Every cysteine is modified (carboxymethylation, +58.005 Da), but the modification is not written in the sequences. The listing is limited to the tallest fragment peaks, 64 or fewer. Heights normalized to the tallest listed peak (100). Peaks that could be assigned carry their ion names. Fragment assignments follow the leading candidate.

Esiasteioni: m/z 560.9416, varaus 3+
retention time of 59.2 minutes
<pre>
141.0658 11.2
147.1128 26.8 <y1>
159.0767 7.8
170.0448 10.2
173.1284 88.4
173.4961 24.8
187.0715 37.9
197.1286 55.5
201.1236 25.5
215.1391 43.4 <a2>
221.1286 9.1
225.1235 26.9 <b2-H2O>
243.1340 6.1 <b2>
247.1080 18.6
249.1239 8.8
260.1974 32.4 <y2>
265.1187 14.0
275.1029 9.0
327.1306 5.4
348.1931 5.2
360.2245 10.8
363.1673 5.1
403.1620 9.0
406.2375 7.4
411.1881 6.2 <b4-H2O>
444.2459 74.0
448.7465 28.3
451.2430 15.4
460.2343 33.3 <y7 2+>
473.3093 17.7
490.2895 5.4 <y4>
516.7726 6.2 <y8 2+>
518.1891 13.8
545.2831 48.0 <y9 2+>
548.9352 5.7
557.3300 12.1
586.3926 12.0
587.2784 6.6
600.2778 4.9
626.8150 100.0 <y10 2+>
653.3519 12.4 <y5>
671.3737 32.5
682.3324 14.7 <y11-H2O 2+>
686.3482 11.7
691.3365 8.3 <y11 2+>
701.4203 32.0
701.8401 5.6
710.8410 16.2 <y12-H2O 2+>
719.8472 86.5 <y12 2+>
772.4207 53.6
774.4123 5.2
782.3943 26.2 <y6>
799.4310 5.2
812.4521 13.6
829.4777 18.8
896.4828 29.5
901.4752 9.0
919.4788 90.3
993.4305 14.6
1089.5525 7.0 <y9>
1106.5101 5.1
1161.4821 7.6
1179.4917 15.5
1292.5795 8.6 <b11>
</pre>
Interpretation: ELGEYGLHEYTEIK (99%)
Theoretical neutral mass: 1679.8043 Da
Precursor error: -0.8 ppm
Matched intensity: 36%
Neutral mass: 1679.803 Da
Another precursor seems to contribute: EYQDLLNVK [z=2] - y3 360.2245, y4 473.3093, y5 586.3926, y6 701.4203, y7 829.4777

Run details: The specimen is from Sus scrofa. Conditions of this sample: material: vocal fold; treatment: native (not decellularized). Proteolysis was carried out with trypsin. The measurements were made on Orbitrap Fusion.